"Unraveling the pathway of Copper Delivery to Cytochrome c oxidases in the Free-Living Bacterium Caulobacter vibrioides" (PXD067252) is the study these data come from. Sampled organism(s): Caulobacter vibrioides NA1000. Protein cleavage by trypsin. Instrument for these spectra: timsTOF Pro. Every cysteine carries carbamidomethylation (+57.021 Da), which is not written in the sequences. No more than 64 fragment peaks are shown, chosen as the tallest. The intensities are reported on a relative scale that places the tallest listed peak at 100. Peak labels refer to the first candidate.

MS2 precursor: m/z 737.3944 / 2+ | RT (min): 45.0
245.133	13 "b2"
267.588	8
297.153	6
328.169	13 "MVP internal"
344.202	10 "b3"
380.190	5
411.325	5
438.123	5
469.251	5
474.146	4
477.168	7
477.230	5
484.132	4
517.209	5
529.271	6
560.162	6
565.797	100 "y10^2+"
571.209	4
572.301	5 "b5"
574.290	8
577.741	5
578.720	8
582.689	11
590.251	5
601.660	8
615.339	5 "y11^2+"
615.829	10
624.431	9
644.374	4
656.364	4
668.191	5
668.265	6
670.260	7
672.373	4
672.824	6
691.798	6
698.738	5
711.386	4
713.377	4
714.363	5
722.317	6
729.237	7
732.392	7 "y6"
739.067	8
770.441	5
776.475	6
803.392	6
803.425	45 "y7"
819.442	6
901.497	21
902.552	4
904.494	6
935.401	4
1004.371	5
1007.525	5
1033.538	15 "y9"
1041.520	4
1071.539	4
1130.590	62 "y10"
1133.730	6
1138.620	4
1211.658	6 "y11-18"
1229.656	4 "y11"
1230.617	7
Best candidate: IMVPMVASLDELR
Est. probability: 99%
Monoisotopic mass: 1472.7731 Da | Precursor error: +0.8 ppm | Share of listed intensity explained: 47% | Backbone bonds with an ion: 6 of 12 | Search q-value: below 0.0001